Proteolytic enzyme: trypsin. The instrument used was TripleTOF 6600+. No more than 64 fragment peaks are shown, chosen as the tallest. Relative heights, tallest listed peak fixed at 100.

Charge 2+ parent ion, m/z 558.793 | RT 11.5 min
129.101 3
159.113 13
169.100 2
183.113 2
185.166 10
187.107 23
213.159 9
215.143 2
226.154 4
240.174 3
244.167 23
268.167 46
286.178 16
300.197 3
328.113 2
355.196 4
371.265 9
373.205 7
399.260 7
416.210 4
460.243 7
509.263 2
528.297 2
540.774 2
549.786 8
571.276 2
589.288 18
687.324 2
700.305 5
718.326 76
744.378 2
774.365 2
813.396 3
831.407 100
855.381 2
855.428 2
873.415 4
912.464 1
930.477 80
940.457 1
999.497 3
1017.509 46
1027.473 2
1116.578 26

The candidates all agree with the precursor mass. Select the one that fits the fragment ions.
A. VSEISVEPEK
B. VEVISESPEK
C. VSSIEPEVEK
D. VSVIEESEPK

D; VSVIEESEPK. In terms of matched b and y ions, the counts are 6 for A, 7 for B, 4 for C and 16 for D.

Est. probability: 99%
Fragment annotation: y1-18 at 129.101, a2 at 159.113, b2-18 at 169.100, internal-VI-28 at 185.166, b2 at 187.107, internal-VI at 213.159, y2-18 at 226.154, y2 at 244.167, b3-18 at 268.167, b3 at 286.178, y3-18 at 355.196, a4 at 371.265, y3 at 373.205, b4 at 399.260, y7(2+) at 416.210, y4 at 460.243, y9(2+) at 509.263, b5 at 528.297, precursor-18(2+) at 549.786, y5-18 at 571.276, y5 at 589.288, y6-18 at 700.305, y6 at 718.326, b7 at 744.378, y7-18 at 813.396, y7 at 831.407, b8 at 873.415, y8-18 at 912.464, y8 at 930.477, y9-18 at 999.497, y9 at 1017.509, precursor at 1116.578